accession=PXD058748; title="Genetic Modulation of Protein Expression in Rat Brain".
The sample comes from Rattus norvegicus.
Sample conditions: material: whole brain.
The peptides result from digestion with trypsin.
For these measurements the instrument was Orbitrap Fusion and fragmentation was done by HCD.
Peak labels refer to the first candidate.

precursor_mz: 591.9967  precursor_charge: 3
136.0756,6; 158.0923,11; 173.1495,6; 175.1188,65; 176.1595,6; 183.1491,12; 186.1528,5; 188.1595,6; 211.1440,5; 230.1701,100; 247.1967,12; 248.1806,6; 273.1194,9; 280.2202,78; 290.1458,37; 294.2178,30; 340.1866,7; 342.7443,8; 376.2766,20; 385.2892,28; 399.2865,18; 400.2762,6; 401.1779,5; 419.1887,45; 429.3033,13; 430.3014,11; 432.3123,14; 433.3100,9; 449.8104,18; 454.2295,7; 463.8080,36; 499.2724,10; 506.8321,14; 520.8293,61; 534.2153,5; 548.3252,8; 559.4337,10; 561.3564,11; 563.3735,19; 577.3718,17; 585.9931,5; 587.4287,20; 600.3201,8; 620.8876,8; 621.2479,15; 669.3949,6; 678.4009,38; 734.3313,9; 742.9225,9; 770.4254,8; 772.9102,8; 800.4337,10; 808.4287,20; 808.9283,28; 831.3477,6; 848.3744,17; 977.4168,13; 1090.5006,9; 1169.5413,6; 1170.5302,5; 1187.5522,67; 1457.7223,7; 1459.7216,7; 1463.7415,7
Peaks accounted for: tag ion (230.1701) | y10 (1187.5522) | y1 (175.1188) | b5^2+ (520.8293) | y3 (419.1887) | b8^2+ (678.4009) | y2 (290.1458) | b4^2+ (463.8080) | b1^2+ (294.2178) | b1 (587.4287) | b3^2+ (399.2865) | y7 (848.3744) | b6^2+ (577.3718) | y5 (621.2479) | y8 (977.4168) | PL-CO internal (183.1491) | y1-NH3 (158.0923) | b10^2+ (800.4337) | a1 (559.4337) | y2-NH3 (273.1194) | y9 (1090.5006) | y6 (734.3313) | b9^2+ (742.9225) | b2^2+ (342.7443) | b7^2+ (620.8876) | PLE internal (340.1866) | PLEN internal (454.2295) | y7-NH3 (831.3477) | y10-H2O (1169.5413) | b8-H2O^2+ (669.3949) | p-H2O^3+ (585.9931) | y4 (534.2153) | PL internal (211.1440) | y3-H2O (401.1779) | y10-NH3 (1170.5302)
Best match: [TMT6plex]-K[TMT6plex]PLENLSDEDR
Assignment confidence: confident
Elemental formula: C70[13C]8H130N18[15N]2O26
Precursor mass error: +0.5 ppm
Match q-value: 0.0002
Order not fixed by the main ion series: none